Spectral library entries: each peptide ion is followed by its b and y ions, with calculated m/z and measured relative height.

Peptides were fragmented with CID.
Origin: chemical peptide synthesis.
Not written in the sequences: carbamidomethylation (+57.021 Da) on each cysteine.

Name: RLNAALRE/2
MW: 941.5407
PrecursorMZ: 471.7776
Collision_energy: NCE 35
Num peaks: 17
148.060 7 y1+
228.140 7 b4++
244.645 7 y4++
263.658 4 b5++
270.192 13 b2+
304.162 7 y2+
384.235 54 b3+
398.251 93 b7++
417.246 7 y3+
455.272 33 b4+
488.283 11 y4+
526.310 87 b5+
559.320 17 y5+
639.394 100 b6+
673.363 41 y6+
786.447 39 y7+
795.495 4 b7+

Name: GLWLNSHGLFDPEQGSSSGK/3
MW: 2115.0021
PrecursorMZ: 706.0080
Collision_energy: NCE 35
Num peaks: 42
291.166 2 y3+
325.659 1 y7++
357.192 12 b3+
378.198 4 y4+
433.219 2 b8++
438.707 100 y9++
465.230 4 y5+
470.276 10 b4+
489.761 14 b9++
496.220 42 y10++
522.252 28 y6+
563.296 31 b10++
569.754 20 y11++
584.319 2 b5+
620.809 41 b11++
626.296 3 y12++
650.310 23 y7+
654.807 3 y13++
669.336 4 b12++
671.351 3 b6+
723.336 2 y14++
733.857 10 b13++
766.852 7 y15++
779.353 9 y8+
797.886 25 b14++
808.410 4 b7+
823.874 38 y16++
826.397 8 b15++
865.432 3 b8+
869.913 6 b16++
876.406 77 y9+
880.416 48 y17++
913.429 4 b17++
956.945 3 b18++
973.456 61 y18++
978.516 31 b9+
985.456 3 b19++
991.433 34 y10+
1125.584 20 b10+
1138.501 12 y11+
1240.611 38 b11+
1466.706 1 b13+

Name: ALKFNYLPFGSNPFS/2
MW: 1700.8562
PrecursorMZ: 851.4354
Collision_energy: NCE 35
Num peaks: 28
253.118 1 y2+
313.223 2 b3+
350.171 33 y3+
425.745 13 b7++
460.292 6 b4+
464.214 11 y4+
547.805 1 b9++
551.246 3 y5+
574.335 13 b5+
608.267 16 y6+
676.854 2 b12++
725.380 4 b13++
737.398 66 b6+
755.336 13 y7+
759.375 11 y13++
798.914 13 b14++
815.917 8 y14++
852.389 2 y8+
947.535 11 b8+
965.473 100 y9+
1094.603 40 b9+
1128.536 16 y10+
1151.625 8 b10+
1238.657 16 b11+
1242.579 7 y11+
1352.700 51 b12+
1389.647 21 y12+
1517.742 2 y13+

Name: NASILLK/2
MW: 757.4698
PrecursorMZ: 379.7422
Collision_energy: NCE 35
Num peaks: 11
147.113 6 y1+
186.087 30 b2+
260.197 6 y2+
273.119 2 b3+
322.721 17 y6++
373.281 8 y3+
486.365 9 y4+
499.287 2 b5+
573.397 100 y5+
612.372 3 b6+
644.434 17 y6+

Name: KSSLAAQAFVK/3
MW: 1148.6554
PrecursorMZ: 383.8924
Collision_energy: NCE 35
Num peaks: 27
147.113 21 y1+
197.128 3 y3++
216.134 2 b2+
232.647 11 y4++
244.147 24 b5++
246.181 12 y2+
279.666 54 b6++
296.676 38 y5++
303.166 3 b3+
332.195 65 y6++
343.695 58 b7++
367.713 16 y7++
393.250 34 y3+
416.250 45 b4+
424.255 3 y8++
452.748 16 b9++
464.287 97 y4+
487.287 100 b5+
502.282 46 b10++
511.287 6 y10++
558.325 44 b6+
592.345 71 y5+
663.382 24 y6+
686.383 9 b7+
734.420 2 y7+
757.420 1 b8+
904.489 2 b9+

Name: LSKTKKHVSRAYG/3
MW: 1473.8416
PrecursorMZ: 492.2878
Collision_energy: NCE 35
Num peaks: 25
201.123 6 b2+
215.637 4 b4++
310.140 1 y3+
326.674 3 y6++
329.218 4 b3+
343.732 13 b6++
395.204 100 y7++
412.261 20 b7++
430.266 8 b4+
459.251 13 y8++
461.795 28 b8++
466.241 14 y4+
505.311 2 b9++
523.299 14 y9++
553.273 28 y5+
558.361 7 b5+
573.823 78 y10++
618.880 7 b11++
637.870 92 y11++
652.341 42 y6+
681.386 89 y12++
686.456 28 b6+
700.412 3 b12++
789.400 20 y7+
917.495 2 y8+